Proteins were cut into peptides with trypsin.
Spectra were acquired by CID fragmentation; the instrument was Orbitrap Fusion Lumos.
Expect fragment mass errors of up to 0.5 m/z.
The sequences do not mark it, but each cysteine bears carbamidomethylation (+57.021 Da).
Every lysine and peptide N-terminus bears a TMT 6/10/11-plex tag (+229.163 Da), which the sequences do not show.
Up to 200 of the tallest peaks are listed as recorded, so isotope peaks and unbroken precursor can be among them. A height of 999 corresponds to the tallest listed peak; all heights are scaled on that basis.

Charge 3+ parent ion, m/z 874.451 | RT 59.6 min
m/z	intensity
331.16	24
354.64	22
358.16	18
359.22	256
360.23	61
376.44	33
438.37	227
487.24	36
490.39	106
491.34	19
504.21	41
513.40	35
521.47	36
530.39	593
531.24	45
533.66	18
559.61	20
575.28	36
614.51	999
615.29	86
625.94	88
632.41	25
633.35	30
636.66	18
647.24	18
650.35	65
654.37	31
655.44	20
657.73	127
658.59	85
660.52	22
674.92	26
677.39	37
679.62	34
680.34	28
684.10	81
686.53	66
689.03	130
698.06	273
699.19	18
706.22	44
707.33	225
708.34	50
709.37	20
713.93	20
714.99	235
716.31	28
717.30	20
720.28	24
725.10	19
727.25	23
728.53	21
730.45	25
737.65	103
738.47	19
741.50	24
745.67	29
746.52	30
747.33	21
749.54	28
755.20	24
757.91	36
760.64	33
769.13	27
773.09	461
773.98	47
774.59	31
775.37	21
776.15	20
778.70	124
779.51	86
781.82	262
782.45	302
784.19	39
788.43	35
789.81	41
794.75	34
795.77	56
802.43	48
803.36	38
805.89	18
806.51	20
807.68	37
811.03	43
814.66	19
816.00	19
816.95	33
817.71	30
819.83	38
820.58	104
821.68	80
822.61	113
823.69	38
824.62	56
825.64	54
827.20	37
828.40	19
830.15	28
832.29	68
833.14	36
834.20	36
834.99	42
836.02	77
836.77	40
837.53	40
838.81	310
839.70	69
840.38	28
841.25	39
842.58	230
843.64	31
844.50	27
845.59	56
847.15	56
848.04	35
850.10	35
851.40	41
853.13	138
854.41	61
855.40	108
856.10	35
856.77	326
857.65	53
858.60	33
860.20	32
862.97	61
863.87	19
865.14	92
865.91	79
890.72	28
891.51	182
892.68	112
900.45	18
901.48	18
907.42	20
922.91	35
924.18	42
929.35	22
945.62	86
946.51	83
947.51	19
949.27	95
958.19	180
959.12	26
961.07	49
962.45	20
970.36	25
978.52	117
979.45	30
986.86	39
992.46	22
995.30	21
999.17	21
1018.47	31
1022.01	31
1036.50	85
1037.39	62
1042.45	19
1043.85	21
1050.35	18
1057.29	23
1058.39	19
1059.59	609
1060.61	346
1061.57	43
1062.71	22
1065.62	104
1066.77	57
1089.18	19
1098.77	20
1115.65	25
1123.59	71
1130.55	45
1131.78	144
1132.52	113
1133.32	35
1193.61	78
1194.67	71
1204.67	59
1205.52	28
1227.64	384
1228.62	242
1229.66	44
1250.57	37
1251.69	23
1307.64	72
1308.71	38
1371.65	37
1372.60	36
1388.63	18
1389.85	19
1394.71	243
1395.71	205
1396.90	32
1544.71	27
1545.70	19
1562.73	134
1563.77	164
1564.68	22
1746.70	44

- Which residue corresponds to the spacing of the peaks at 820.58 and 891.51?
  The spacing of 70.93 matches alanine (A), whose residue mass is 71.04.

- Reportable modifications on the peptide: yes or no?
  No modifications to list.

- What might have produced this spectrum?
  {"EPGPPLASSQGGSPAPSPAGCGGK": "99%"}

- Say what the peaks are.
  359.22 b1 | 360.23 b1 13C | 438.37 y7 2+ or b2-H2O | 490.39 y3 | 491.34 y3 13C | 530.39 y9 2+ | 614.51 y11 2+ | 625.94 b11 2+ | 650.35 y4 | 657.73 y12 2+ | 689.03 b13-H2O 2+ | 698.06 b13 2+ | 707.33 y5 | 708.34 y5 13C | 714.99 y14 2+ | 737.65 b14-H2O 2+ | 773.09 b15-H2O 2+ | 778.70 y15 2+ | 781.82 b15 2+ | 802.43 b6-H2O | 820.58 b6 | 822.61 y16 2+ | 865.14 b17-H2O 2+ | 891.51 b7 | 892.68 b7 13C | 958.19 y19 2+ or b19 2+ | 962.45 y8 | 978.52 b8 | 979.45 b8 13C | 1059.59 y9 | 1060.61 y9 13C | 1065.62 b9 | 1066.77 b9 13C | 1130.55 y10 | 1132.52 y23 2+ | 1193.61 b10 | 1194.67 b10 13C | 1227.64 y11 | 1228.62 y11 13C | 1250.57 b11 | 1251.69 b11 13C | 1307.64 b12 | 1308.71 b12 13C | 1371.65 y13 | 1372.60 y13 13C | 1394.71 b13 | 1395.71 b13 13C | 1562.73 b15

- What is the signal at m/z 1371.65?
  What appears at m/z 1371.65 is y13, namely the last 13 residues (GSPAPSPAGCGGK), charge 1+.